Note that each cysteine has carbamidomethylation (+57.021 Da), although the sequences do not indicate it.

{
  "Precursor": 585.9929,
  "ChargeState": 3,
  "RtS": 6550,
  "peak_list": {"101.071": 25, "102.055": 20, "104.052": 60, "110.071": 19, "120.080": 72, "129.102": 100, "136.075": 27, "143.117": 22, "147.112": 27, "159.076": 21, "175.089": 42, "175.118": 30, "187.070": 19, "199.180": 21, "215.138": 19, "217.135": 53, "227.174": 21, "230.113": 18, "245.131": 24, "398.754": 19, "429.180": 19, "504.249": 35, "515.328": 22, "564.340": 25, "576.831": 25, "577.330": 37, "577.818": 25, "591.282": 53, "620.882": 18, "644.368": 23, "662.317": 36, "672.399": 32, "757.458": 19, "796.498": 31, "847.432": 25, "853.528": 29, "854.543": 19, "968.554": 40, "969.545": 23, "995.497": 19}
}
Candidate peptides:
- ADNNTILEKLEGLVAR (confidence 90%)
PTMs: none | Calculated mass: 1754.9527 Da | Matched intensity: 16% | Bond coverage: 7 of 15 | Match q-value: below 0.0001 | Protein: Peptide chain release factor 1 (prfA, A0A412XTP8) | Location: 2-17 | Order not fixed by the main ion series: A1-D2, N3-T5, L7-K9, G12-A15
Fragment annotation: y1+ at 175.118 | y5+ at 515.328 | y6+ at 644.368 | y7+ at 757.458 | y10++ at 564.340 | y11++ at 620.882 | b2+ at 187.070 | a2+ at 159.076 | E immonium at 102.055
Probable co-eluting peptide: MLAGKPYFSVASGGGTGR, charge 3, m/z 585.97; its peaks: b2+ at 245.131 | y6+ at 504.249 | y7+ at 591.282 | y8+ at 662.317 | b9+ at 995.497

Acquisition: Protein cleavage by trypsin. Acquisition: HCD on Orbitrap Exploris 480.